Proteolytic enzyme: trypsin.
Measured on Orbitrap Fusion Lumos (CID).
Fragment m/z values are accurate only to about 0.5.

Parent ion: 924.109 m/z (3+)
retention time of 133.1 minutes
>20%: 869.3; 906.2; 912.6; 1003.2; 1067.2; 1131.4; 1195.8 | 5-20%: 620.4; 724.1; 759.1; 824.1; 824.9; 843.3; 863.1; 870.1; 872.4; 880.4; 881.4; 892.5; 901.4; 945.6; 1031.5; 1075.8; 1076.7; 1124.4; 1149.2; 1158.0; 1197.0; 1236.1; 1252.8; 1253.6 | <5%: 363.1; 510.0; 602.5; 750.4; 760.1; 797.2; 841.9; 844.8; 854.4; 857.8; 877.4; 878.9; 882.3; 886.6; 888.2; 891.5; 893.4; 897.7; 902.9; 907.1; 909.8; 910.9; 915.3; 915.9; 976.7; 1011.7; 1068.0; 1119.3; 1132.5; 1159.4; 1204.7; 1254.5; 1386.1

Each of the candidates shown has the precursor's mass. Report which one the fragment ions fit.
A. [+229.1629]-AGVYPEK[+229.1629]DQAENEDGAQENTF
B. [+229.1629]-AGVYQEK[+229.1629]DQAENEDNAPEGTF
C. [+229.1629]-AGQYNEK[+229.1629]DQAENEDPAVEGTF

Final answer: A, [+229.1629]-AGVYPEK[+229.1629]DQAENEDGAQENTF. For the b and y ions, the match counts are 17 for A, 6 for B and 3 for C.

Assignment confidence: almost certain, 99%
Peak identities: 363.1 = y3-H2O, 824.1 = b11^2+, 881.4 = y8, 882.3 = y8 isotope, 945.6 = b13^2+, 1003.2 = b14^2+, 1031.5 = b15^2+, 1067.2 = b16^2+, 1075.8 = y17^2+, 1124.4 = y10, 1131.4 = b17^2+, 1195.8 = b18^2+, 1252.8 = b19^2+